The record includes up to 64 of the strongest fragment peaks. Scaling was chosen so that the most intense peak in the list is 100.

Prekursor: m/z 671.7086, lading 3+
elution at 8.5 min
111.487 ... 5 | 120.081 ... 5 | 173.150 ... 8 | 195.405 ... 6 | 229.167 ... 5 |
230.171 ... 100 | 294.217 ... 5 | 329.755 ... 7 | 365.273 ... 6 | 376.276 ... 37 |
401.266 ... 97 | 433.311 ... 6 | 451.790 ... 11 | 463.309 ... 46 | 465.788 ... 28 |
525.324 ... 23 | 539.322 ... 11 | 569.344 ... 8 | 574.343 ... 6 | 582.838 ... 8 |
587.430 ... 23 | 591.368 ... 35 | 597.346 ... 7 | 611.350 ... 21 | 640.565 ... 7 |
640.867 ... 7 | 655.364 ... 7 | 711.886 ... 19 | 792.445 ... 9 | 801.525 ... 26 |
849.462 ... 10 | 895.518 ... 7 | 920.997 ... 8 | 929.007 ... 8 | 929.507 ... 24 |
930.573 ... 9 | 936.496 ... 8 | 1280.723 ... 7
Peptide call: [TMT6plex]-K[TMT6plex]VDEFSGSNQSK[TMT6plex] (0.99)
Modifications: a TMT 6/10/11-plex tag on the N-terminus, a TMT 6/10/11-plex tag on K1 and a TMT 6/10/11-plex tag on K12
Elemental formula: C79[13C]12H148N19[15N]3O28
Theoretical neutral mass: 2012.1147 Da
Error: -5.3 ppm
Share of listed intensity explained: 75%
Backbone bonds with an ion: 9 of 11
From protein: Thioredoxin (txnb, Q6DGI6)
Species: Danio rerio
Residues whose order the peaks leave open: V2-D3, S8-N9
Peaks accounted for: 120.081 imm. F; 230.171 whole tag; 294.217 b1++; 376.276 y1; 401.266 b3++; 463.309 y2; 465.788 b4++; 539.322 b5++; 574.343 y3-NH3; 582.838 b6++; 587.430 b1; 591.368 y3; 611.350 b7++; 711.886 b9++; 792.445 y5; 801.525 b3; 849.462 y6; 930.573 b4; 936.496 y7

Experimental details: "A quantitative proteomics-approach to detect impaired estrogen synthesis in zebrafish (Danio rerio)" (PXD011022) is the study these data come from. Taxon: Danio rerio. Sample details: material: liver; time: 21 days exposure. For digestion, trypsin was used. Measurements were performed with Q Exactive as the instrument.